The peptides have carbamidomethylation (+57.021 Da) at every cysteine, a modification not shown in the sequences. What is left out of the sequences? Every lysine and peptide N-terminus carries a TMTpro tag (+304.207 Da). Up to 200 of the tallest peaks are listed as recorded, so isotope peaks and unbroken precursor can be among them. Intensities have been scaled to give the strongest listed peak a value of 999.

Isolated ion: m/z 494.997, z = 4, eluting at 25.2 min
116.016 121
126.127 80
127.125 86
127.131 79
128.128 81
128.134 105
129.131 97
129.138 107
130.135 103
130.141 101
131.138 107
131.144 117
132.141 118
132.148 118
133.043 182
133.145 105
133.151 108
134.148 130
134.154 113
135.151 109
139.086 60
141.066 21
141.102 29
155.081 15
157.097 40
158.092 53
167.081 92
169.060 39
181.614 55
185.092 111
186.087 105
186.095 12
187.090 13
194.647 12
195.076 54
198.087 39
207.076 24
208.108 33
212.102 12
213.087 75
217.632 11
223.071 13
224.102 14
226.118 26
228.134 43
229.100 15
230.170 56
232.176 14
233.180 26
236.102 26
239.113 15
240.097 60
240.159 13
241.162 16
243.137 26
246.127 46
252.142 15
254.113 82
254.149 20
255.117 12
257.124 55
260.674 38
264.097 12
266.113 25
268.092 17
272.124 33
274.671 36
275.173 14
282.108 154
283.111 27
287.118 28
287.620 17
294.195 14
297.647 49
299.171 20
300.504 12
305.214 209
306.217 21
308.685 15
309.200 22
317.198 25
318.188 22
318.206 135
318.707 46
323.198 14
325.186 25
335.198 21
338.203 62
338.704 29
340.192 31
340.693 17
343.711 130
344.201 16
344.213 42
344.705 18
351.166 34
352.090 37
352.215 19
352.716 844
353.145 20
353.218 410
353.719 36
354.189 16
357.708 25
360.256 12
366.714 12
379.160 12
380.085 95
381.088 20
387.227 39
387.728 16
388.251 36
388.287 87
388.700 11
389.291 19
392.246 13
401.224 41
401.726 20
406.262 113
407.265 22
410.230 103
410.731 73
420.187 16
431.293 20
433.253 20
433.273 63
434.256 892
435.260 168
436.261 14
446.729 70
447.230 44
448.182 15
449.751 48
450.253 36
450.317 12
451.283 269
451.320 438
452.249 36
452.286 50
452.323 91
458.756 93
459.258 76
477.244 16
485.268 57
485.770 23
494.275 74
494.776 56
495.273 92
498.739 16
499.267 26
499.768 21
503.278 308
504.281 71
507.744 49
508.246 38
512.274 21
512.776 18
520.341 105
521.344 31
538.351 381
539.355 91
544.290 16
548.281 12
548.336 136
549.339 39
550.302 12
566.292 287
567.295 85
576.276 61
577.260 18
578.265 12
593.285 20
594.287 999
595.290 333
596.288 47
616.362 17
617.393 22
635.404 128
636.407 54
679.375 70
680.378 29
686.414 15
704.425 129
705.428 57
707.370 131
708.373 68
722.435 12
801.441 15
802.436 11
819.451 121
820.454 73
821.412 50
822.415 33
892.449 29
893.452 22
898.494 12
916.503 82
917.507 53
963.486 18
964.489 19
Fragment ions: 126.13 is tag reporter; 127.13 is tag reporter; 127.13 is tag reporter; 128.13 is tag reporter; 128.13 is tag reporter; 129.13 is tag reporter; 129.14 is tag reporter; 130.14 is tag reporter; 130.14 is tag reporter; 131.14 is tag reporter; 131.14 is tag reporter; 132.14 is tag reporter; 132.15 is tag reporter; 133.04 is imm. C(cam); 133.15 is tag reporter; 133.15 is tag reporter; 134.15 is tag reporter; 134.15 is tag reporter; 135.15 is tag reporter; 157.10 is internal PS-CO; 158.09 is internal NA-CO; 167.08 is internal PS-H2O; 185.09 is internal PS; 186.09 is internal NA; 186.10 is internal PS isotope; 187.09 is internal NA isotope; 213.09 is internal PD; 228.13 is internal IN; 257.12 is internal NAA; 260.67 is y2-H2O^2+; 299.17 is internal INA; 305.21 is whole tag; 306.22 is whole tag isotope; 309.20 is y3-H2O^2+; 318.21 is y3^2+; 318.71 is y3^2+ isotope; 352.09 is internal S[Phospho]PS; 352.72 is y4-H3PO4^2+; 353.22 is y4-H3PO4^2+ isotope; 353.72 is y4-H3PO4^2+ 2nd isotope; 380.09 is internal PDS[Phospho]; 381.09 is internal PDS[Phospho] isotope; 406.26 is a1; 407.27 is a1 isotope; 410.23 is y5-H3PO4^2+; 410.73 is y5-H3PO4^2+ isotope; 434.26 is b1; 435.26 is b1 isotope; 436.26 is b1 2nd isotope; 451.32 is y1; 452.32 is y1 isotope; 458.76 is y6-H3PO4^2+; 459.26 is y6-H3PO4^2+ isotope; 498.74 is y6-H2O^2+; 507.74 is y6^2+; 508.25 is y6^2+ isotope; 520.34 is y2-H2O; 521.34 is y2-H2O isotope; 538.35 is y2; 539.36 is y2 isotope; 566.29 is a2; 567.30 is a2 isotope; 576.28 is b2-H2O; 594.29 is b2; 595.29 is b2 isotope; 596.29 is b2 2nd isotope; 617.39 is y3-H2O; 635.40 is y3; 636.41 is y3 isotope; 679.38 is a3; 680.38 is a3 isotope; 704.43 is y4-H3PO4; 705.43 is y4-H3PO4 isotope; 707.37 is b3; 708.37 is b3 isotope; 819.45 is y5-H3PO4; 820.45 is y5-H3PO4 isotope; 821.41 is b4; 822.42 is b4 isotope; 892.45 is b5; 893.45 is b5 isotope; 916.50 is y6-H3PO4; 917.51 is y6-H3PO4 isotope; 963.49 is b6; 964.49 is b6 isotope
Peptide: ECINAAPDS[Phospho]PSK, 99%
Modifications: phosphorylation on S9
Elemental formula: C68[13C]14H136N17[15N]4O30PS
Share of listed intensity explained: 71%
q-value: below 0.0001
Protein: BRCA1-associated protein (BRAP, Q7Z569)
Taxon: Homo sapiens
Order not fixed by the main ion series: P7-S9

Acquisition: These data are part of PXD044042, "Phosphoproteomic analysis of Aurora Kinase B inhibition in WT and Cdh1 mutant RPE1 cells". Taxon: Homo sapiens. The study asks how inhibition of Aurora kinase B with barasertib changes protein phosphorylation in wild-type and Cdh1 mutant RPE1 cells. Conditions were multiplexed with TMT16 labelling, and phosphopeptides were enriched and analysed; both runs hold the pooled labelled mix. The sample: strain: RPE1; material: cells; tmt mix: wild type and Cdh1 mutant, barasertib and untreated. Proteins were subjected to digestion with trypsin. Acquisition details: instrument Orbitrap Eclipse, fragmentation HCD.